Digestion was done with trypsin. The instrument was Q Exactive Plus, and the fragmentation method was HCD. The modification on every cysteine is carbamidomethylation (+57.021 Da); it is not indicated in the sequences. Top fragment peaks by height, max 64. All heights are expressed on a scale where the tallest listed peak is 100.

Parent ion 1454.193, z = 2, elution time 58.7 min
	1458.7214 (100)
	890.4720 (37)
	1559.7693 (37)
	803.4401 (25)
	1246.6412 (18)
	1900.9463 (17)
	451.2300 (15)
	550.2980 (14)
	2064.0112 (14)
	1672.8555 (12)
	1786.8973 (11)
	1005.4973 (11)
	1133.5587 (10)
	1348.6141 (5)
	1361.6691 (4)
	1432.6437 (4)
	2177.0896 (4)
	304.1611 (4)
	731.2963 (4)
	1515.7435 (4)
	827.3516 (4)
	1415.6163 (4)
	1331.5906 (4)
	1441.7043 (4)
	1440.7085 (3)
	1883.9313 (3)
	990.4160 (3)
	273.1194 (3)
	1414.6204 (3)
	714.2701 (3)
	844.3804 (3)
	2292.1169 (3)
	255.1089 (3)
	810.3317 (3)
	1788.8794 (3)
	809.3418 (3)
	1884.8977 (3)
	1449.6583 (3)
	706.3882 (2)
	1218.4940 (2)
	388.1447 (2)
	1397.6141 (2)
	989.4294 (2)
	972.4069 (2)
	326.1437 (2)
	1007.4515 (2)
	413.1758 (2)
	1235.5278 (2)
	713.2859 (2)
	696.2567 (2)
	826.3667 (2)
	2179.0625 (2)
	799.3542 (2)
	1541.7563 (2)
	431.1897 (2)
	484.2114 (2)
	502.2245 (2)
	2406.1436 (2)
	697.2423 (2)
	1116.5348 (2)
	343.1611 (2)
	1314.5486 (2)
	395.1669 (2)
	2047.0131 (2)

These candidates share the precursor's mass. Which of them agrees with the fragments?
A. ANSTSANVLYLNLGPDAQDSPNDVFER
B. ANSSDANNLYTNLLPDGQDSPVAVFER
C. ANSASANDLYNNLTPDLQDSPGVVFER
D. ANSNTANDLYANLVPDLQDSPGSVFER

ANSASANDLYNNLTPDLQDSPGVVFER, option C.

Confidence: 99%
Labelled peaks: b3-H2O = 255.1089, b3 = 273.1194, y2 = 304.1611, b4-H2O = 326.1437, int(NDL) = 343.1611, int(SAND) = 388.1447, b5-H2O = 413.1758, b5 = 431.1897, y3 = 451.2300, b6-H2O = 484.2114, b6 = 502.2245, y4 = 550.2980, y6 = 706.3882, b8-H2O = 713.2859, b8-NH3 = 714.2701, b8 = 731.2963, y7 = 803.4401, b9-H2O = 826.3667, b9-NH3 = 827.3516, b9 = 844.3804, y8 = 890.4720, b10-H2O = 989.4294, b10-NH3 = 990.4160, y9 = 1005.4973, b10 = 1007.4515, y10-NH3 = 1116.5348, y10 = 1133.5587, b12-NH3 = 1218.4940, b12 = 1235.5278, y11 = 1246.6412, b13-NH3 = 1331.5906, b13 = 1348.6141, y12 = 1361.6691, b14-NH3 = 1432.6437, y13-H2O = 1440.7085, y13-NH3 = 1441.7043, b14 = 1449.6583, y13 = 1458.7214, y14-H2O = 1541.7563, y14 = 1559.7693, y15 = 1672.8555, y16 = 1786.8973, y17 = 1900.9463, y18 = 2064.0112, y19 = 2177.0896, y20 = 2292.1169, y21 = 2406.1436